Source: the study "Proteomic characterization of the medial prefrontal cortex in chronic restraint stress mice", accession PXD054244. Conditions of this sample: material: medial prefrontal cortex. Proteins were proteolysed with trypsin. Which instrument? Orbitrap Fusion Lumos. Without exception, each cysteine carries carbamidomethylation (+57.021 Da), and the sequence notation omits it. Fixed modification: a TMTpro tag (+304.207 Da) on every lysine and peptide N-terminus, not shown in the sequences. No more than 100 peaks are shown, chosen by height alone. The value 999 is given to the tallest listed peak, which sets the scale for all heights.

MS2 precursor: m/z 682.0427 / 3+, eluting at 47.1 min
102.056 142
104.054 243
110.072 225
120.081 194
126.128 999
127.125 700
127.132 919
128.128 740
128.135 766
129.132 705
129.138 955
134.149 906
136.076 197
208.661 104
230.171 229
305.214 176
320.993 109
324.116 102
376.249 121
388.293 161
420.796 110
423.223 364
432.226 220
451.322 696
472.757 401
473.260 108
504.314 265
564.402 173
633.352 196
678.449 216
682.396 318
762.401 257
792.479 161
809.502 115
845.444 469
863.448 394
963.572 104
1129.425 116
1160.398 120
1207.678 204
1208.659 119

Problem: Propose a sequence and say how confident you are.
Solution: AQEETVAAMMNIK
P(correct): 99%
Alternatives: none in contention

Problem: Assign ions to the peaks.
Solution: reporter at 126.128 | reporter at 129.138 | reporter at 127.132 | reporter at 134.149 | reporter at 128.135 | reporter at 128.128 | reporter at 129.132 | reporter at 127.125 | y1 at 451.322 | b5-H2O at 845.444 | b5 at 863.448 | b2 at 504.314 | b4 at 762.401 | immonium M at 104.054 | y3 at 678.449 | b3 at 633.352 | whole tag at 305.214 | y2 at 564.402 | y4-NH3 at 792.479 | immonium E at 102.056 | b1 at 376.249 | y4 at 809.502

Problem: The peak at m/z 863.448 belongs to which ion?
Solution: mz=863.448; ion=b5; description=the first 5 residues (AQEET), charge 1+